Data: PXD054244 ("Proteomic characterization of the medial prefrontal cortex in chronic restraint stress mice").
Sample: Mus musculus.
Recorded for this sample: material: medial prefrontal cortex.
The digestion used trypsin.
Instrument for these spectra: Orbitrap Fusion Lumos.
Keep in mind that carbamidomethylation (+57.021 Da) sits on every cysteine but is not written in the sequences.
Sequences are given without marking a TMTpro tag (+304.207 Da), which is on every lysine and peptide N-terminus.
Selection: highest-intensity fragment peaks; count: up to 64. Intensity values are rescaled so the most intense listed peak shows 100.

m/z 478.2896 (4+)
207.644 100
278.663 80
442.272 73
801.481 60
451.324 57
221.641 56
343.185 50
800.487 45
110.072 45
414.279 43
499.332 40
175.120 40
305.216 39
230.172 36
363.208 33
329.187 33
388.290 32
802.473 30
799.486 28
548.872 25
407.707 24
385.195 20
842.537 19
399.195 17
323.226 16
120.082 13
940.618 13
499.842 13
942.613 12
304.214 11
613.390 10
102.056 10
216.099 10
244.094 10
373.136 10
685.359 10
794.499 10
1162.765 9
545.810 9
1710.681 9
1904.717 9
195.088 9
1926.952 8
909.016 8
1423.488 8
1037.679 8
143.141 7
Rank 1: HNEEVNKK
Probability correct: 99%
Not ruled out: none
Chemical formula: C65[13C]21H143N17[15N]6O24 | Theoretical neutral mass: 1909.1203 Da | Intensity explained: 48% | Bond coverage: 6 of 7 | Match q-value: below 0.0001 | Neutral mass: 1909.129 Da
Ion assignments: immonium E (102.06); immonium H (110.07); int NE-CO (216.10); b1(2+) (221.64); int NE (244.09); b2(2+) (278.66); whole tag (305.22); b3(2+) (343.19); int NEE (373.14); b4-NH3(2+) (399.20); b4(2+) (407.71); a1 (414.28); b1 (442.27); y1 (451.32); y3(2+) (499.33); y4(2+) (548.87); y5(2+) (613.39); b3 (685.36)